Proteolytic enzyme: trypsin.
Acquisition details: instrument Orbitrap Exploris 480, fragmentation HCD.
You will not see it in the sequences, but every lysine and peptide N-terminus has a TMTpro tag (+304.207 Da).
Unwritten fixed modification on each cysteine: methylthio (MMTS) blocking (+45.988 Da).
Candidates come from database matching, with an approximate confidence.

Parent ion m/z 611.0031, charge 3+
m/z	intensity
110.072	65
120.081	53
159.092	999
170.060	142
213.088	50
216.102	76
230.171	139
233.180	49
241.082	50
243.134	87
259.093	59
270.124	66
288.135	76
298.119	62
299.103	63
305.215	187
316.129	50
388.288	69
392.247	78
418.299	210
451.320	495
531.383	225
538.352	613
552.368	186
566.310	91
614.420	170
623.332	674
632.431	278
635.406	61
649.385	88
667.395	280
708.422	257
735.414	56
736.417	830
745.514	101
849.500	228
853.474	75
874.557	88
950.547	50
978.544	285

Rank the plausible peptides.
SSSGLLEWESK
ID confidence: near certain, 99%

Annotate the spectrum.
immonium W	159.092
b5	736.417
b4	623.332
y2	538.352
y1	451.320
b7	978.544
y3	667.395
a5	708.422
b6	849.500
whole tag	305.215
b3	566.310
y3-H2O	649.385
LE internal	243.134
b1	392.247
EW-CO internal	288.135
y4	853.474
EW-H2O internal	298.119
EW internal	316.129
a7	950.547

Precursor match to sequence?
Expected m/z 611.0080; deviation -7.9 ppm.

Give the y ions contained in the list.
y1, y2, y3 and y4.

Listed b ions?
b1, b3, b4, b5, b6 and b7.